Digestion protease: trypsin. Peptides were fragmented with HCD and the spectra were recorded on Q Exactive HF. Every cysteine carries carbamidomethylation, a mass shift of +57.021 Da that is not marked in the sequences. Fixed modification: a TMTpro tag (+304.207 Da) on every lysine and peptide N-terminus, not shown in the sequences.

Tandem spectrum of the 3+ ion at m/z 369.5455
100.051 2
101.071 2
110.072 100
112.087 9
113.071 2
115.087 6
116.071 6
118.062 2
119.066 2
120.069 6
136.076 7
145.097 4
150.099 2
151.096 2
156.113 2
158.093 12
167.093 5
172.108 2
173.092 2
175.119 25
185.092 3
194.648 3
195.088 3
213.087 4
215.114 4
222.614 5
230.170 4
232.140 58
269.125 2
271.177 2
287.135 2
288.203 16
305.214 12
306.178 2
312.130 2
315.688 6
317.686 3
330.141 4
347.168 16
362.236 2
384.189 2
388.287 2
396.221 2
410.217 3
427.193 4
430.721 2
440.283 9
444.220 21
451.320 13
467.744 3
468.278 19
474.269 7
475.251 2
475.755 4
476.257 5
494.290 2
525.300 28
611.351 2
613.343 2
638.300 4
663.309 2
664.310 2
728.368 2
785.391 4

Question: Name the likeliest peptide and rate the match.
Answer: GDRGELR
Confidence: almost certain, 98%

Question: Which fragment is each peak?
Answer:
R-NH3 immonium: 112.087
y1-NH3: 158.093
y1: 175.119
y2-NH3: 271.177
y2: 288.203
intact tag: 305.214
y5^2: 315.688
b1: 362.236
b5^2: 410.217
y4: 474.269
y5-NH3: 613.343
y6-NH3: 728.368

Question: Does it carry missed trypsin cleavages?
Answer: It contains 1, located after R3.